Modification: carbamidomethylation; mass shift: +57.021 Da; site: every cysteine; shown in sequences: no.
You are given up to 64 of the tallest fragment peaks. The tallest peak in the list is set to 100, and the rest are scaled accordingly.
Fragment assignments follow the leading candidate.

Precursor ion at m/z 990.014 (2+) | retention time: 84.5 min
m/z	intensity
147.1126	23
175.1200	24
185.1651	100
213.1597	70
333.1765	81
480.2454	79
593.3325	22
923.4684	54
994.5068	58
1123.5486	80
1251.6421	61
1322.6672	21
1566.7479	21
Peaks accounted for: {"y1 +K": 147.1126, "y3 +GE": 333.1765, "y4 +F": 480.2454, "y5 +L": 593.3325, "y9": 923.4684, "y10 +A": 994.5068, "y11 +E": 1123.5486, "y12 +K": 1251.6421, "y13 +A": 1322.6672, "y15 +DE": 1566.7479, "b2 +IV": 213.1597, "a2": 185.1651}
Best candidate: IVSLDEAKEAGAMALFGEK, almost certain
Modifications: none; Intensity explained: 97%; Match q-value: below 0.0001; Measured neutral mass: 1978.013 Da

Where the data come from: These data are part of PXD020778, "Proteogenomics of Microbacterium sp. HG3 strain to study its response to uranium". Sample organism: Microbacterium sp. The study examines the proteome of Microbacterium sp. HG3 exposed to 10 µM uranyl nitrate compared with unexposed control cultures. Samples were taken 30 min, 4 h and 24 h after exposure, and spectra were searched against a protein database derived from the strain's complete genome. Experimental condition: strain: HG3. The protein sample was treated with trypsin for digestion. Spectra were acquired on Q Exactive HF.